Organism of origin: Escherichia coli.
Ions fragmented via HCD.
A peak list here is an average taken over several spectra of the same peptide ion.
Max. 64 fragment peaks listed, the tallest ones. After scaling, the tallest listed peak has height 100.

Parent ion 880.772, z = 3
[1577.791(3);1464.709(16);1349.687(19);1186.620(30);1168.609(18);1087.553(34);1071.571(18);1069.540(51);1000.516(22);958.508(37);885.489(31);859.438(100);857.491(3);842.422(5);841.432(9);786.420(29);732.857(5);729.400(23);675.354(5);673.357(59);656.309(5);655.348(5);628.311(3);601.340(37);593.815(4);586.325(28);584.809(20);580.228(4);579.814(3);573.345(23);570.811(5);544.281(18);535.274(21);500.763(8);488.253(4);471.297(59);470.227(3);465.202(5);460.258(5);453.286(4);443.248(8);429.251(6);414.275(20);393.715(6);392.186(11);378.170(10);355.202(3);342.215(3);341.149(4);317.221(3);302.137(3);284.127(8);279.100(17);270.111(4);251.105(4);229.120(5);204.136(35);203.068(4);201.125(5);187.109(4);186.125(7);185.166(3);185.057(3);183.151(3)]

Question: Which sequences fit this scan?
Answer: LAMYIQGVDS[GG]VYDLVWSDGPLGK
Match probability: 99%

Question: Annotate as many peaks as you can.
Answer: 859.438 -> y8+, 471.297 -> y5+, 673.357 -> y7+, 958.508 -> y9+, 204.136 -> y2+, 1186.620 -> y11+, 586.325 -> y6+, 414.275 -> y4+, 584.809 -> y11-H2O++, 1349.687 -> y12+, 1168.609 -> y11-H2O+, 279.100 -> internal YD, 392.186 -> internal YDL, 378.170 -> internal VYD, 841.432 -> y8-H2O+, 186.125 -> y2-H2O+, 201.125 -> internal DL-CO, 655.348 -> y7-H2O+, 842.422 -> y8-H2O+ M+1, 229.120 -> internal DL, 203.068 -> internal SD, 187.109 -> y2-NH3+, 593.815 -> y11++, 270.111 -> internal DGP, 251.105 -> internal YD-CO, 185.057 -> internal SD-H2O, 317.221 -> y3+

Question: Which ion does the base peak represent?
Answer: The annotation at m/z 859.438 is y8+, which stands for the last 8 residues (WSDGPLGK), charge 1+.

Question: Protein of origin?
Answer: Glycine--tRNA ligase alpha subunit (glyQ, P00960), residues 170 to 192.